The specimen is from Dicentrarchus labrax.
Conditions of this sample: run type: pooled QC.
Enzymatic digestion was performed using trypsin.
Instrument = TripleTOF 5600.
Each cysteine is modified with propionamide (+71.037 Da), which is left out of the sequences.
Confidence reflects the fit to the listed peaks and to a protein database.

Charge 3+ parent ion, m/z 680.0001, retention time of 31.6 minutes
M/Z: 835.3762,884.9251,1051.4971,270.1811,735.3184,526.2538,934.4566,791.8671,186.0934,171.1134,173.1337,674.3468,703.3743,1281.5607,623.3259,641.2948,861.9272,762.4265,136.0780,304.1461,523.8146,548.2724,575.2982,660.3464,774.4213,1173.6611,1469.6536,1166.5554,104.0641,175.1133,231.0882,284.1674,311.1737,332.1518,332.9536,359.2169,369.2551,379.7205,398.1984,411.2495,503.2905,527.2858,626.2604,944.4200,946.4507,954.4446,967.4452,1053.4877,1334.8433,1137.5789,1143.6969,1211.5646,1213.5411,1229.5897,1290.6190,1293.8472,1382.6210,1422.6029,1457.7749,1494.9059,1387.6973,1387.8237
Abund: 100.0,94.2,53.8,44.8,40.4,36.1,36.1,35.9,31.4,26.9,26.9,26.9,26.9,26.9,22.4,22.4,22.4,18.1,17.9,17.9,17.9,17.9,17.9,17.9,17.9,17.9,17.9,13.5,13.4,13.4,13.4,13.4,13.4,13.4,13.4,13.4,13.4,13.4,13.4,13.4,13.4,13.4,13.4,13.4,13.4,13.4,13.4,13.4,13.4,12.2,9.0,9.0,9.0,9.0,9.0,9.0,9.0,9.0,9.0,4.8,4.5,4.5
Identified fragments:
* 136.0780 = imm. Y
* 171.1134 = b2
* 270.1811 = b3
* 369.2551 = b4
* 526.2538 = y8²⁺
* 548.2724 = y4
* 641.2948 = y10²⁺
* 735.3184 = y12²⁺
* 791.8671 = y13²⁺
* 835.3762 = y14²⁺
* 884.9251 = y15²⁺
* 934.4566 = y16²⁺
* 946.4507 = b17²⁺
* 954.4446 = y7
* 1051.4971 = y8
* 1281.5607 = y10
* 1382.6210 = y11
* 1469.6536 = y12
Leading candidate: GLVVSLSTDDPMQFHYTK, confident, 99%
Precursor error: -4.5 ppm | Backbone bonds with an ion: 11 of 17 | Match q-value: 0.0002 | From protein: AMP deaminase (ampd1, A0A8C4IA17) | Neutral mass: 2036.978 Da | Order taken from the database: G1-L2, M12-F14, H15-T17